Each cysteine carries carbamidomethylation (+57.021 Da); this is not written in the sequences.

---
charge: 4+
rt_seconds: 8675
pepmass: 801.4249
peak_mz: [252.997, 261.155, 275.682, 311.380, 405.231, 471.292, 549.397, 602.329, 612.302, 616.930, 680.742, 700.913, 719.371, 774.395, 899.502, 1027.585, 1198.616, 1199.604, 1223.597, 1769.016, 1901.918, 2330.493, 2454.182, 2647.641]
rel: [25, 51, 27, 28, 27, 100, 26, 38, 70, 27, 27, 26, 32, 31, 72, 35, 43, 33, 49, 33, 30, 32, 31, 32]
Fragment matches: y2 261.155; y4 471.292; y5 602.329; b11^2 612.302; b13^2 719.371; b14-H2O^2 774.395; y8 899.502; y11 1198.616; b11 1223.597
Potential peptides:
* RDGIHSLLESDLTQLLVNPSDPTVMPLNK, 0.90
Modifications: none
Elemental formula: C139H232N38O46S
Precursor error: +0.0 ppm
Share of listed intensity explained: 53%
Cleavages seen: 7 of 28
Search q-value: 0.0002
Protein: Fatty acid synthase (FASN, A0A671VIP6)
Protein's organism: Sparus aurata

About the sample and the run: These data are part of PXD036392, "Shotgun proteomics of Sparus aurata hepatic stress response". The biological material was derived from Sparus aurata. Peptides were generated by digestion with trypsin. These spectra were measured on Q Exactive.